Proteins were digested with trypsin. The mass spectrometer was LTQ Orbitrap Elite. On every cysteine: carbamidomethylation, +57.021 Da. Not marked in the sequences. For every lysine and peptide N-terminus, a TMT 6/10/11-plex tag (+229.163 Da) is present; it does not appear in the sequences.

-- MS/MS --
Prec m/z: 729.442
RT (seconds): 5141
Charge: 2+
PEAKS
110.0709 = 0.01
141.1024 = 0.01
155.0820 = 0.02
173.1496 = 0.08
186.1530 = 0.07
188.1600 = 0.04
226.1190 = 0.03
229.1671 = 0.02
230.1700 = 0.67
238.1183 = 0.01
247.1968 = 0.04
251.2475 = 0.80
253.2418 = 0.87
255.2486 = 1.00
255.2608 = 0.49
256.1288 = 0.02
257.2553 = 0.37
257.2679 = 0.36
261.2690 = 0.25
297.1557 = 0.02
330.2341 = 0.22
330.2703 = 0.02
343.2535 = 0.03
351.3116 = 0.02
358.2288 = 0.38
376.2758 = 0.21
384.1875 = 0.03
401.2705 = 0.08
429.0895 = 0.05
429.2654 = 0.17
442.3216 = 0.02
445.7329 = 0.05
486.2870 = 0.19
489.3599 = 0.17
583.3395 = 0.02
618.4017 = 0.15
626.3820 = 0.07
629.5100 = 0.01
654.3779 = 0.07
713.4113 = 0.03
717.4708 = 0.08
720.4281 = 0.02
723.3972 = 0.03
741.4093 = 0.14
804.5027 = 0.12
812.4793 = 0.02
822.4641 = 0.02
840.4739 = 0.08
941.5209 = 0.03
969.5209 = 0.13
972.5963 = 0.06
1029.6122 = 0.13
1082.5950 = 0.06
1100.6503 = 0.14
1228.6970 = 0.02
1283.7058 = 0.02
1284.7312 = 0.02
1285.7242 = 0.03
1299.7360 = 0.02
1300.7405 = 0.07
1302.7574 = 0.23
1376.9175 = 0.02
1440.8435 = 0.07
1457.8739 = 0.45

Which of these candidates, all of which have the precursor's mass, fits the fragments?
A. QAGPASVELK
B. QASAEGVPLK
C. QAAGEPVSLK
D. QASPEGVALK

Option A: QAGPASVELK.

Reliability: 99%
Ions assigned:
m/z 376.2758: y_1
m/z 489.3599: y_2
m/z 618.4017: y_3
m/z 717.4708: y_4
m/z 804.5027: y_5
m/z 972.5963: y_7
m/z 1029.6122: y_8
m/z 1100.6503: y_9
m/z 358.2288: b_1
m/z 429.2654: b_2
m/z 486.2870: b_3
m/z 583.3395: b_4
m/z 654.3779: b_5
m/z 741.4093: b_6
m/z 840.4739: b_7
m/z 969.5209: b_8
m/z 1082.5950: b_9
m/z 723.3972: b_6-18
m/z 822.4641: b_7-18
m/z 330.2341: a_1
m/z 401.2705: a_2
m/z 626.3820: a_5
m/z 713.4113: a_6
m/z 812.4793: a_7
m/z 941.5209: a_8
m/z 720.4281: precursor-18^2+
m/z 1457.8739: precursor
m/z 226.1190: internal AGP
m/z 238.1183: internal PAS-18
m/z 256.1288: internal PAS
m/z 297.1557: internal AGPA
m/z 230.1700: cleaved tag